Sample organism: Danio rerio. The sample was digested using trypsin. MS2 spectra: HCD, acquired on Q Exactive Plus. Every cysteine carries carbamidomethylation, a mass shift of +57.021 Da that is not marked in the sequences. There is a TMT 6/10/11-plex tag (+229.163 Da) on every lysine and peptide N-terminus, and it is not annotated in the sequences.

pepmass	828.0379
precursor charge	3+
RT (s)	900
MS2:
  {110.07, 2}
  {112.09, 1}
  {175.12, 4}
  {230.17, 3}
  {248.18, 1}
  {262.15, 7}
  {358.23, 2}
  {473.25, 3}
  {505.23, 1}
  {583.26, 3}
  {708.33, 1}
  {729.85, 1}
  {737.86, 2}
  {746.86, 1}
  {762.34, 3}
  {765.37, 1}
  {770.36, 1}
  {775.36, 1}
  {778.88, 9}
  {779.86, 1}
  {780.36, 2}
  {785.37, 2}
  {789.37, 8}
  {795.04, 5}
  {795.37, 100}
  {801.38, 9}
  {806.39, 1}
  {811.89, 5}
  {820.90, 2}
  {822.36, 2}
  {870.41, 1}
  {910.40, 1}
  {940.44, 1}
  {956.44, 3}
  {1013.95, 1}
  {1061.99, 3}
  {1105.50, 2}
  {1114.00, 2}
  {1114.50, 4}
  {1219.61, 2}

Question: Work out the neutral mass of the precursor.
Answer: 2481.092 Da, found by subtracting 1.00728 from the m/z and multiplying the difference by 3.

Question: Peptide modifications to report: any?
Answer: Yes. What should be reported: phosphorylation on S15.

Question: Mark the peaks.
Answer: imm(H) at 110.07, imm(R-NH3) at 112.09, y(1) at 175.12, cleaved tag at 230.17, y(2) at 262.15, b(1) at 358.23, b(2) at 473.25, y(4) at 505.23, b(8)++ at 583.26, b(11)++ at 737.86, b(5) at 762.34, precursor-H3PO4+++ at 795.37, b(12)++ at 806.39, y(14)-H3PO4++ at 811.89, precursor-NH3+++ at 822.36, b(13)++ at 870.41, y(8)-H3PO4 at 910.40, b(15)-H3PO4++ at 940.44, y(17)-H3PO4++ at 956.44, y(18)-H3PO4++ at 1013.95, b(17)-H3PO4++ at 1061.99, b(18)-H3PO4++ at 1105.50, y(11)-H3PO4 at 1219.61

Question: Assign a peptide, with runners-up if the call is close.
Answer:
  QDSSDCSRPLVHQAS[Phospho]NESR (0.99)

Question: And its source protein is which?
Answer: Oxysterol-binding protein-related protein 3 isoform X1 (osbpl3b, A0AC58HI10), residues 420 to 438.